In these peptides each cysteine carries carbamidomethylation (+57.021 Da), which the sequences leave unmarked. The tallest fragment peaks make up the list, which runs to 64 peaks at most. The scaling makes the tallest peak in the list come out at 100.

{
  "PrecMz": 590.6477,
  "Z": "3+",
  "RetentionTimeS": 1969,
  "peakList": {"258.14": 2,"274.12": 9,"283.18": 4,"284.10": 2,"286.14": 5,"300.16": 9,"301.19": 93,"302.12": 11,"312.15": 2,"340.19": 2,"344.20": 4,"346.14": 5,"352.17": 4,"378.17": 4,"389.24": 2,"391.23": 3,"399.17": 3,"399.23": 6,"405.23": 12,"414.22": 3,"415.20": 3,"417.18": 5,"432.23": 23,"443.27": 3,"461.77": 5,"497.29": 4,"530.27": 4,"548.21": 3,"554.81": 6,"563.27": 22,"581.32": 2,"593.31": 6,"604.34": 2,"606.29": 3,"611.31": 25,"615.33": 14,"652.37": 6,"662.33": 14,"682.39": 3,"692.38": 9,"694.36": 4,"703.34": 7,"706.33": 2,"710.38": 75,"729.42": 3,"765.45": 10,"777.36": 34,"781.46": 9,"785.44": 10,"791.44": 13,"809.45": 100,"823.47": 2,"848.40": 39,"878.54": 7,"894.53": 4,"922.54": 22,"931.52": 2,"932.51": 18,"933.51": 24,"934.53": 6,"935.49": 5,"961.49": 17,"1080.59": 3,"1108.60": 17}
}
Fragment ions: y3-18 283.18 | internal ADV 286.14 | internal LAD 300.16 | y3 301.19 | internal PDV 312.15 | internal DVM 346.14 | b7(2+) 405.23 | y4-18 414.22 | y4-17 415.20 | internal ADVM 417.18 | y4 432.23 | b8(2+) 461.77 | b9(2+) 497.29 | b10(2+) 554.81 | y5 563.27 | b5-18 593.31 | b11(2+) 604.34 | b5 611.31 | y6 662.33 | a6 682.39 | b6-18 692.38 | b6 710.38 | y7 777.36 | b7-18 791.44 | b7 809.45 | y8 848.40 | b8 922.54 | y9 961.49 | b10 1108.60
Top candidate: ELRPDVVLADVMMPGK [confident]
Mods: none | Theoretical neutral mass: 1768.9216 Da | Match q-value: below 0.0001 | Protein match: Response regulator (MXAN_4461, Q1D3Z1) | Position in protein: 44-59

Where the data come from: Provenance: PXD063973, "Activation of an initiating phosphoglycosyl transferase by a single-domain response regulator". The sample under study is from Myxococcus xanthus DK 1622. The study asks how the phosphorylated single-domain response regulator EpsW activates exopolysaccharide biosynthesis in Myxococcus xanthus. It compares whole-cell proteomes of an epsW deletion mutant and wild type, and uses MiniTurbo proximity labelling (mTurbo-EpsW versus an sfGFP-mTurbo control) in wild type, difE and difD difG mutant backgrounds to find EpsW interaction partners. The sample: strain: DK1622 background; material: cells. The protease used was trypsin. The measurements used Orbitrap Exploris 480 as the mass spectrometer and HCD for fragmentation.